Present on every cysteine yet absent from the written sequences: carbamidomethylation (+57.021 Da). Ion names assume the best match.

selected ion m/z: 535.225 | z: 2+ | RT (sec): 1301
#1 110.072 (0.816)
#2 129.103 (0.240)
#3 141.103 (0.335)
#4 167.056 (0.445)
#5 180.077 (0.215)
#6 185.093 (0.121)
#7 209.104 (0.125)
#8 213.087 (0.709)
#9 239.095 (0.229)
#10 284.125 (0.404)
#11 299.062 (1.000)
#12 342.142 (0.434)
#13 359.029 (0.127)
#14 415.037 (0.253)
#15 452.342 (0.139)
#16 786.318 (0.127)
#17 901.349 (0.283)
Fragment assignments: H immonium 110.072; y3 342.142; b3 284.125; a2 141.103; y9 901.349; y8 786.318
Possible peptides:
#1 APDAGGCVHAD, probability 80%
Observed mass: 1068.435 Da

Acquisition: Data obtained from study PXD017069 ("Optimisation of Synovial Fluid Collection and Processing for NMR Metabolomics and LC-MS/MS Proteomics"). Species of origin: Equus caballus. The enzyme used for digestion was trypsin. Data were collected on Q Exactive.